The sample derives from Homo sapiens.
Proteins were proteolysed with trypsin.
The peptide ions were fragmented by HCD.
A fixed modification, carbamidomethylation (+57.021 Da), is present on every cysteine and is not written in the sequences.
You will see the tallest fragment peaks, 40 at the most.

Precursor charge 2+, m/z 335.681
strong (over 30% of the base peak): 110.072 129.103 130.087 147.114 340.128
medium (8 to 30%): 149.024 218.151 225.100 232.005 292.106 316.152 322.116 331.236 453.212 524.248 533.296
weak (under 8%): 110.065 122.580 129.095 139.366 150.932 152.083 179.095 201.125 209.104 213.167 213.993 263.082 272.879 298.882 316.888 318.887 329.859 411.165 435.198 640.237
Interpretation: HSDLAK
ID confidence: 98%
Competing matches: none
Formula: C28H47N9O10 | Monoisotopic mass: 669.3446 Da | Intensity explained: 73% | Neutral mass: 669.347 Da
Peak identities: 147.114 y1, 218.151 y2, 331.236 y3, 533.296 y5, 225.100 b2, 340.128 b3, 453.212 b4, 524.248 b5, 129.103 y1-18, 130.087 y1-17, 201.125 y2-17, 322.116 b3-18, 435.198 b4-18, 316.152 internal SDL, 110.072 imm(H)